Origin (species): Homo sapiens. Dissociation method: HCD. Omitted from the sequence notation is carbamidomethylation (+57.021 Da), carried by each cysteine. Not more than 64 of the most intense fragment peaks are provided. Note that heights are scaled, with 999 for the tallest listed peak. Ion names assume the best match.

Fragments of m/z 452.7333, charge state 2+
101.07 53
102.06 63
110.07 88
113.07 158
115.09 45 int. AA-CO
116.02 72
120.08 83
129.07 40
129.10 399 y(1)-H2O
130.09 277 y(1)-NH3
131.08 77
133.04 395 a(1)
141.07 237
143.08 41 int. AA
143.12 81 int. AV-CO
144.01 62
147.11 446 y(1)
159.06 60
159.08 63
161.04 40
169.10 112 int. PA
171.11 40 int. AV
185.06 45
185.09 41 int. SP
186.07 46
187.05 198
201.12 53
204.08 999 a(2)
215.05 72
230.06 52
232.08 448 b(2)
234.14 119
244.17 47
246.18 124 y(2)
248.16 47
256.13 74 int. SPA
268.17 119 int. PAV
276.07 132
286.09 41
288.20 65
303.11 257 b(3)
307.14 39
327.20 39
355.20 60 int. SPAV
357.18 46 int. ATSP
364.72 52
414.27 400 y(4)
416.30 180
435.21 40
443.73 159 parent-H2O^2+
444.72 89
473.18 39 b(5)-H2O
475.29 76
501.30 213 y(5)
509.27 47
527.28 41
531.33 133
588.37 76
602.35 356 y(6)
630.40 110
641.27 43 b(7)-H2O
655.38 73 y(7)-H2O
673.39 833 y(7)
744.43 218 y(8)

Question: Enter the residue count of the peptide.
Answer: 9 amino acid residues.

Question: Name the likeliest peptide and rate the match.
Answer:
1) CAATSPAVK (confidence 99%)

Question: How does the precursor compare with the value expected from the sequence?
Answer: Calc. m/z 452.7315, error +4.0 ppm.